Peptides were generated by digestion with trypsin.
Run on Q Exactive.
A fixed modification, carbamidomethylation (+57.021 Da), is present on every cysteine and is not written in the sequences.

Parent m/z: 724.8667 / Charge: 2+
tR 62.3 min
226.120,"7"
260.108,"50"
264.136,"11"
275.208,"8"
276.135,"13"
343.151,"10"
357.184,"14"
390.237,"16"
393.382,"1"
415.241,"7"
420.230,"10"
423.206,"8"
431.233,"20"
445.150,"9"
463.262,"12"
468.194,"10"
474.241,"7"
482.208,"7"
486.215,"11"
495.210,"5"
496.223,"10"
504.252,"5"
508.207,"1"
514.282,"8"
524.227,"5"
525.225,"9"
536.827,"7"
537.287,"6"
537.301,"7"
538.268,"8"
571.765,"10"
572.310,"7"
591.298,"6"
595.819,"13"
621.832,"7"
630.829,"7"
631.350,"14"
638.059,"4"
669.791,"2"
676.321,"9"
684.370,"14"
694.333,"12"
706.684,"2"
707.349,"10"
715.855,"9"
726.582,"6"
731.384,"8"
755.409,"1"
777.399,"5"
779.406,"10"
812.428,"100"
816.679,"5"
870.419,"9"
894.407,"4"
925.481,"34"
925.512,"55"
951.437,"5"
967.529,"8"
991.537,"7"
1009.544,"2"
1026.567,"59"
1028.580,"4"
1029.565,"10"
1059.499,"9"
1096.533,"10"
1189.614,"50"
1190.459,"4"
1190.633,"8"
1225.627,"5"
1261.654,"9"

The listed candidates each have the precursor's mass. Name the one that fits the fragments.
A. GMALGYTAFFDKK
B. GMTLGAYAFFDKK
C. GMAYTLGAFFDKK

It is C, GMAYTLGAFFDKK. Number of matched b and y ions: 10 for A, 8 for B and 15 for C.

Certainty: 99%
Assigned peaks:
812.428	y7
1026.567	y9
925.512	y8
260.108	b3
1189.614	y10
390.237	y3
684.370	y5
276.135	GAF internal
463.262	y8(2+)
694.333	b7
496.223	a5
715.855	p-H2O(2+)
676.321	b7-H2O
1059.499	b10
275.208	y2
423.206	GAFF internal
538.268	FFDK internal
621.832	y11-H2O(2+)
630.829	y11(2+)
537.301	y4
524.227	b5
894.407	b9-H2O
1009.544	y9-NH3
755.409	y6